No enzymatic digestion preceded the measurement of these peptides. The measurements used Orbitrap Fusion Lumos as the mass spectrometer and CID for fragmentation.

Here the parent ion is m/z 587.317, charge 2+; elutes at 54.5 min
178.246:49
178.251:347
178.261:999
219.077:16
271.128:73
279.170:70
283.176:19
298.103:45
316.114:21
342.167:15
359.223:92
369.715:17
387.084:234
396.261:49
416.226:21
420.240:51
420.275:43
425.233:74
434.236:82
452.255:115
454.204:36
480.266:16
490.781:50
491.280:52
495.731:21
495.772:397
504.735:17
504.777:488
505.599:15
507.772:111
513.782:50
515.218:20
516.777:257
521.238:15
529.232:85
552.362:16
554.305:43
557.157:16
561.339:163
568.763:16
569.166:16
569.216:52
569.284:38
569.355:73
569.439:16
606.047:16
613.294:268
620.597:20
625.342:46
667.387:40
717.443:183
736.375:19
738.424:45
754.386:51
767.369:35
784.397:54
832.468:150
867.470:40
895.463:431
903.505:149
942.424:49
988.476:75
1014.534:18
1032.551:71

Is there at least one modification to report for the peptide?
Yes. Modification(s): acetylation on the N-terminus.

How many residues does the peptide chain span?
10 amino acid residues.

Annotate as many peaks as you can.
279.170 [y2+ +LF] | 561.339 [y5+ +PGK] | 717.443 [y6+ +R] | 359.223 [y6++] | 832.468 [y7+ +D] | 903.505 [y8+ +A] | 452.255 [y8++] | 1032.551 [y9+ +E] | 516.777 [y9++] | 271.128 [b2+ +(ac)-VE] | 342.167 [b3+ +A] | 613.294 [b5+ +DR] | 767.369 [b7+ +PG] | 895.463 [b8+ +K] | 504.777 [b9++ +L] | 1014.534 [y9-H2O+] | 507.772 [y9-H2O++] | 495.772 [b9-H2O++] | 867.470 [a8+] | 283.176 [PGK internal] | 298.103 [EAD-H2O internal] | 316.114 [EAD internal] | 396.261 [PGKL internal]

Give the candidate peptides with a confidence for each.
(ac)-VEADRPGKLF
How sure: 99%

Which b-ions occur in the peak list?
b2, b3, b5, b7, b8 and b9.

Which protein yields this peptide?
RNA-binding motif protein, X chromosome (RBMX, P38159), residues 2 to 11 (other genes whose proteins hold it: 2).